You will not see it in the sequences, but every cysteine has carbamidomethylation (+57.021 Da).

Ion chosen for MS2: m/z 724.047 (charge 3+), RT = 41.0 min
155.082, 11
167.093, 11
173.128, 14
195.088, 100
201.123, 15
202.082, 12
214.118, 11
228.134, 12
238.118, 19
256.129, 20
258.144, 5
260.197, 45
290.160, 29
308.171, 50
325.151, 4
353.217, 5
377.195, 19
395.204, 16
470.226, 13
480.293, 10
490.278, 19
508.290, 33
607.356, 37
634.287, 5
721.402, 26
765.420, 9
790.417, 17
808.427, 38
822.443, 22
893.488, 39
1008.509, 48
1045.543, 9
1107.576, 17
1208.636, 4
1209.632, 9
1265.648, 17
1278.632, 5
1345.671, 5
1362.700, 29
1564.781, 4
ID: HGISIVNSPGTVDAGYRGEIK (secure, 99%)
Modifications: none
Elemental formula: C94H152N28O31
Theoretical neutral mass: 2169.1178 Da
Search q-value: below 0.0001
Neutral mass: 2169.119 Da
Order not fixed by the main ion series: H1-G2, Y16-E19, I20-K21
Labelled peaks:
260.20 y2
765.42 y6
822.44 y7
893.49 y8
1008.51 y9
1107.58 y10
1208.64 y11
1265.65 y12
1362.70 y13
195.09 b2
308.17 b3
395.20 b4
508.29 b5
607.36 b6
721.40 b7
808.43 b8
1345.67 y13-NH3
290.16 b3-H2O
377.20 b4-H2O
490.28 b5-H2O
790.42 b8-H2O
1045.54 b11-H2O
167.09 a2
480.29 a5
155.08 int PG
173.13 int IS-CO
201.12 int IS
202.08 int NS
214.12 int VN
238.12 int PGT-H2O
256.13 int PGT
258.14 int GIS
470.23 int PGTVD

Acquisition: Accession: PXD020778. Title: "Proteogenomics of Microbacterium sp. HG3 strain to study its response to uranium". Sample from Microbacterium sp. The sample: strain: HG3. The proteins underwent trypsin digestion. Spectra were acquired on Q Exactive HF.